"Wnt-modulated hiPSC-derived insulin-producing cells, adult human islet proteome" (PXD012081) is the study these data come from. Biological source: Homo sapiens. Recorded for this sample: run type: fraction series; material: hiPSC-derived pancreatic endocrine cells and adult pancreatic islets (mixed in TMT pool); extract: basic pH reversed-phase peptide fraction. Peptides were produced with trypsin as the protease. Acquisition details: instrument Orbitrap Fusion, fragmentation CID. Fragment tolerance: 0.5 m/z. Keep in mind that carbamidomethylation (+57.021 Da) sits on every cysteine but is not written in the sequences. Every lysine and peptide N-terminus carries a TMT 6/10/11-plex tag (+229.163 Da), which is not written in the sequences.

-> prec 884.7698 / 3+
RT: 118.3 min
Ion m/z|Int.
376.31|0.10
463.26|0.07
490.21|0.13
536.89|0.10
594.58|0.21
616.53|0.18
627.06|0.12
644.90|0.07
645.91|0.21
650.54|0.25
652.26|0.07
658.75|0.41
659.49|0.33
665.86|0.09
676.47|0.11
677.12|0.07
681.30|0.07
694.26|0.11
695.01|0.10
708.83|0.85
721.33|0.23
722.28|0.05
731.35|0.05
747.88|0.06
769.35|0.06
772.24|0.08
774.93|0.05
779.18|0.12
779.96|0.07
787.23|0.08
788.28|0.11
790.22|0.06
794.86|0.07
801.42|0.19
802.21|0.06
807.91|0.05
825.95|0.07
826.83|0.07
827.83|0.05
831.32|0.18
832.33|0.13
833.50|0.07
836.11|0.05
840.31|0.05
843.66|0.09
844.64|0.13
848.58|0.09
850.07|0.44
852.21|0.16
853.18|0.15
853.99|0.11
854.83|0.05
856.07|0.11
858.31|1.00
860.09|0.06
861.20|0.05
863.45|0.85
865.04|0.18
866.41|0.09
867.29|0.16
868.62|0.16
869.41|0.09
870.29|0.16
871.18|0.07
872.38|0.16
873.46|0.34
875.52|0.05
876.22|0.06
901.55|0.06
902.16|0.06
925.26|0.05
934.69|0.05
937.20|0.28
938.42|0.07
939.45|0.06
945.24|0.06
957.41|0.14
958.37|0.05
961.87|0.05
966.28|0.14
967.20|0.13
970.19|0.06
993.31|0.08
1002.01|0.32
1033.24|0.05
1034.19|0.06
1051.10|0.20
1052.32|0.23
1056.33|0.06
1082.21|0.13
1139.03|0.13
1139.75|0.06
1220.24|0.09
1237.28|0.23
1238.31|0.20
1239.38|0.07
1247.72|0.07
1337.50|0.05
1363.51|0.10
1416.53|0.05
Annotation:
490.21  y2
536.89  b7 2+
658.75  b9 2+
708.83  b10 2+
721.33  y4
722.28  y4 iso1
788.28  b5
801.42  b11 2+
850.07  y5
858.31  b12 2+
925.26  b6
937.20  y6
957.41  b14-H2O 2+
966.28  b14 2+
1002.01  b15 2+
1033.24  y7-H2O
1034.19  y7-NH3
1051.10  y7
1082.21  b16 2+
1139.03  b17 2+
1220.24  y8-NH3
1237.28  y8
1238.31  y8 iso1
Ranking:
* VLM[Oxidation]AQHFDEVWNSEACNK, 99%
Chemical formula: C110[13C]8H180N28[15N]2O35S2
Theoretical neutral mass: 2651.2878 Da
Mass error: -0.1 ppm
Cleavages seen: 12 of 17
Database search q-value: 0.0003
From protein: ATP-dependent DNA helicase Q1 (RECQL, P46063)
Residues: 456-473
Species: Homo sapiens
Measured neutral mass: 2651.288 Da